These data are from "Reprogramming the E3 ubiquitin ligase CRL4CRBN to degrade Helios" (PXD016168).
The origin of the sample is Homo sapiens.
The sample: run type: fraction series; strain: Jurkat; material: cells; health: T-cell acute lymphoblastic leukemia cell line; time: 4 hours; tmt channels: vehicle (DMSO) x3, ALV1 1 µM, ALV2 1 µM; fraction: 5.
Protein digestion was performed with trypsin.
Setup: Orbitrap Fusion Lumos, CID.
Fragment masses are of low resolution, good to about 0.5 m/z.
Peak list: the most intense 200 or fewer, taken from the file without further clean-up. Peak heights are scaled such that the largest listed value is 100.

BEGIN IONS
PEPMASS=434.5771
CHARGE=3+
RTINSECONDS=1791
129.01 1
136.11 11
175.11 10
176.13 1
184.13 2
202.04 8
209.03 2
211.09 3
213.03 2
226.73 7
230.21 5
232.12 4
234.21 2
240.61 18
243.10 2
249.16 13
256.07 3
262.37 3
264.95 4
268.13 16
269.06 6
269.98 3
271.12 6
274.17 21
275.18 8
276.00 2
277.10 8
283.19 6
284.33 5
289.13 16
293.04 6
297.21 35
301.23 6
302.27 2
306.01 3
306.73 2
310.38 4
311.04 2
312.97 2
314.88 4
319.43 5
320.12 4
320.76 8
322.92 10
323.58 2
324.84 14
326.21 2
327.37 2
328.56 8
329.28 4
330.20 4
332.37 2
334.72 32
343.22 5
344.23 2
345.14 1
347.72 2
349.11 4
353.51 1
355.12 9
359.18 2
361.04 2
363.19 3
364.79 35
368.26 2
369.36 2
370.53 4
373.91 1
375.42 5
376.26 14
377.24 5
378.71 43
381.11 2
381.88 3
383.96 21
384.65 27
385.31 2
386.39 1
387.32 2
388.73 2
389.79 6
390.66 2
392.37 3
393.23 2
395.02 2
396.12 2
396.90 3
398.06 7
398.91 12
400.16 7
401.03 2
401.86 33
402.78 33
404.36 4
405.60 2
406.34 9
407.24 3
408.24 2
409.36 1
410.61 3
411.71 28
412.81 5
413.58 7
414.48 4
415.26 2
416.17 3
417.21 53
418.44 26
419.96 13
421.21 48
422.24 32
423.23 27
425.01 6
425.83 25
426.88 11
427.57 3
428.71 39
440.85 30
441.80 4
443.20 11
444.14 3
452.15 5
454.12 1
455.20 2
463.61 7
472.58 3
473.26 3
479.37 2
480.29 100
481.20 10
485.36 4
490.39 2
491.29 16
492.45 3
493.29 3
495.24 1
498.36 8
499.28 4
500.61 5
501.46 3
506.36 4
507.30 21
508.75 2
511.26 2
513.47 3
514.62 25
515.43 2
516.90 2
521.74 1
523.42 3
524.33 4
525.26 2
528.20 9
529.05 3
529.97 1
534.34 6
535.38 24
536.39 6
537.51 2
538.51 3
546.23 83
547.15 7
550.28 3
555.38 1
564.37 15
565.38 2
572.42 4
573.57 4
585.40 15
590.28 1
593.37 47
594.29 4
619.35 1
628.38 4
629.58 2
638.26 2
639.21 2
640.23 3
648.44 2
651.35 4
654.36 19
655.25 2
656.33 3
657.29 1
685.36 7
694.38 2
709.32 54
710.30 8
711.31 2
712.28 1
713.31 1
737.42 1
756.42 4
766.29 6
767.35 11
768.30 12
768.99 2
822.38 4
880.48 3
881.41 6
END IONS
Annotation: 175.11 -> y1 +R, 232.12 -> y2 +G, 289.13 -> y3 +G, 417.21 -> y4 +Q, 546.23 -> y5 +E, 709.32 -> y6 +Y, 355.12 -> y6^2+, 822.38 -> y7 +L, 411.71 -> y7^2+, 343.22 -> b1 +(tmt)-L, 240.61 -> b2^2+ +H, 593.37 -> b3 +L, 297.21 -> b3^2+, 756.42 -> b4 +Y, 378.71 -> b4^2+, 443.20 -> b5^2+ +E, 507.30 -> b6^2+ +Q, 564.37 -> b8^2+ +GG, 528.20 -> y5-H2O, 480.29 -> b2 or y8^2+, 428.71 -> precursor-H2O^3+, 136.11 -> imm(Y), 529.05 -> y5-H2O 13C, 547.15 -> y5 13C, 594.29 -> b3 13C, 710.30 -> y6 13C
Leading candidate: (tmt)-LHLYEQGGR
Posterior probability: 0.99
PTMs: a TMT 6/10/11-plex tag on the N-terminus | Calculated mass: 1300.7091 Da | Precursor error: +0.3 ppm | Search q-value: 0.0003 | Measured neutral mass: 1300.709 Da | Order taken from the database: none